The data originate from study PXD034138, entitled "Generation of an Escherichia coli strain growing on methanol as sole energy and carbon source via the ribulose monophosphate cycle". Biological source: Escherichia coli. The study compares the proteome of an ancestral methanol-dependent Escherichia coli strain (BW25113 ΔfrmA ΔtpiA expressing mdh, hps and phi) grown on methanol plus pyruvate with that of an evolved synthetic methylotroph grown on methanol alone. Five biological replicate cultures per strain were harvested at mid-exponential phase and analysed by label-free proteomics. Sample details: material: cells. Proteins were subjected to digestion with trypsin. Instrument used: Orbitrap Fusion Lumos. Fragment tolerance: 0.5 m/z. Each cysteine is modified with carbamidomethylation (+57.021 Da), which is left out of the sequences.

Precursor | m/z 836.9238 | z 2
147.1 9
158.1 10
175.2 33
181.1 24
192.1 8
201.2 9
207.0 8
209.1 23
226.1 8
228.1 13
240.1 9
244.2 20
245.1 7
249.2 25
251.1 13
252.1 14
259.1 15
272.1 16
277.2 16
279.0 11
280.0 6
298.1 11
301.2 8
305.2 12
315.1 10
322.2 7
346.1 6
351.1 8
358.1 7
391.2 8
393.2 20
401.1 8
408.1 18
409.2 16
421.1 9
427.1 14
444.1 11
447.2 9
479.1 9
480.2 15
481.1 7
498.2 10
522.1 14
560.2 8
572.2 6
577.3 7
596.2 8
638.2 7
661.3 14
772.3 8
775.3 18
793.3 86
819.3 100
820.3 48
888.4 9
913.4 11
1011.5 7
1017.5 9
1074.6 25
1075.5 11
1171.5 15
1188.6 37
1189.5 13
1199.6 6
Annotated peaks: y1 (175.2), y3 (346.1), y4 (447.2), y5 (560.2), y6 (661.3), y7 (775.3), y8 (888.4), y9 (1017.5), y10 (1074.6), y11 (1188.6), b2 (277.2), b7 2+ (393.2), y1-NH3 (158.1), y2-NH3 (272.1), b6-H2O (638.2), a2 (249.2), y10 13C (1075.5), y11 13C (1189.5)
Peptide call: YLAHNGEINTITGNR
Confidence: near certain, 99%
Chemical formula: C71H113N23O24
Backbone bonds with an ion: 11 of 14
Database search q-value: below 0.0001
Protein: Glutamate synthase [NADPH] large chain (gltB, P09831)
Species: Escherichia coli
Observed mass: 1671.833 Da
Order not shown by the fragments: Y1-L2, A3-H4, G13-N14